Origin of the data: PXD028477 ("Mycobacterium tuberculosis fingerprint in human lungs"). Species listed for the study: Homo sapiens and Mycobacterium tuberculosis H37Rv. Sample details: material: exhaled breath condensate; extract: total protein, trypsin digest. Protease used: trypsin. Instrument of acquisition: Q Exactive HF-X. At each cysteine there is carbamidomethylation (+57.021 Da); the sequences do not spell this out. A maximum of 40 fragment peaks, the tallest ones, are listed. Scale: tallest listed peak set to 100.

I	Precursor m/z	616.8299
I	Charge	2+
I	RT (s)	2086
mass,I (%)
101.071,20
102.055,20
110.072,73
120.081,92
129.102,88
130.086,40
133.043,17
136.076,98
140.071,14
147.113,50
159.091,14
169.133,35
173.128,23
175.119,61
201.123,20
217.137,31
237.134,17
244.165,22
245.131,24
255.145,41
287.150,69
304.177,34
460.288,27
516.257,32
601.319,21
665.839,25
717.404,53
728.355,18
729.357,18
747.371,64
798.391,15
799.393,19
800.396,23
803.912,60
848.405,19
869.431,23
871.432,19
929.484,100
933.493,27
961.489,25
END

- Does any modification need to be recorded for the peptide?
  No.

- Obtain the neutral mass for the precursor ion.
  Computed: 1231.645 Da. Method: (m/z − 1.00728) × 2.

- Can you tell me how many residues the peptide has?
  Peptide length = 11 residues.

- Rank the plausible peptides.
  FRPDAFGGLPR (0.99)

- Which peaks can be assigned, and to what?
  929.48 = y9 | 120.08 = immonium F | 287.15 = b2-17 | 175.12 = y1 | 717.40 = y7 | 255.15 = y2-17 | 304.18 = b2 | 516.26 = b4 | 933.49 = a9 | 961.49 = b9 | 848.41 = b8

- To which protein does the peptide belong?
  Carboxypeptidase N subunit 2 (CPN2, P22792, Homo sapiens), residues 88 to 98.